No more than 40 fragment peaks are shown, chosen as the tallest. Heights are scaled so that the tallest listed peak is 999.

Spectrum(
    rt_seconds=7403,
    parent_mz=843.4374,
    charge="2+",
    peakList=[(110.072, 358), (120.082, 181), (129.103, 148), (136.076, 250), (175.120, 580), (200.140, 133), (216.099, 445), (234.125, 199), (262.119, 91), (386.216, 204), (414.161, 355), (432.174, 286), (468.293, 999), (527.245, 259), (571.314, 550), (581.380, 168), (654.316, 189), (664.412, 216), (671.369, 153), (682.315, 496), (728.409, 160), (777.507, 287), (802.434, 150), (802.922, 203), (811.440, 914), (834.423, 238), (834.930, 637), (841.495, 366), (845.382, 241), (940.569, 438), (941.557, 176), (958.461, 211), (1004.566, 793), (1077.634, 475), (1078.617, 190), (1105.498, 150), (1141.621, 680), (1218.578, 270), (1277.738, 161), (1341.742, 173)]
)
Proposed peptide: NTESIHYLM(+15.99)LPPVR
How sure: 0.99
Also possible: nothing close
Calculated monoisotopic mass: 1684.8607 Da
Error: -0.3 ppm
Share of listed intensity explained: 80%
Cleavages seen: 10 of 13
Species: Gallus gallus
Observed mass: 1684.860 Da
Stretches of unproven order: N1-T2, P11-V13
Matched peaks:
- y1, 175.12
- y4, 468.29
- y5, 581.38
- y6, 728.41
- y7, 841.50
- y8, 1004.57
- y9, 1141.62
- y9 2+, 571.31
- y11, 1341.74
- y11 2+, 671.37
- b2, 216.10
- b4, 432.17
- b6, 682.32
- b7, 845.38
- b8, 958.46
- b9, 1105.50
- b10, 1218.58
- y6-CH4SO, 664.41
- y8-CH4SO, 940.57
- y11-CH4SO, 1277.74
- b4-H2O, 414.16
- b5-H2O, 527.25
- prec-CH4SO 2+, 811.44
- prec-H2O 2+, 834.42
- prec-NH3 2+, 834.93
- immonium H, 110.07
- immonium Y, 136.08

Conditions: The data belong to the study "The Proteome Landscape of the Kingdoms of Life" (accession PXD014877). Experimental condition: organism: Gallus gallus; fraction: high-pH fraction 7. Peptides were generated by digestion with trypsin. Mass spectrometer: Q Exactive. Fragmentation method: HCD.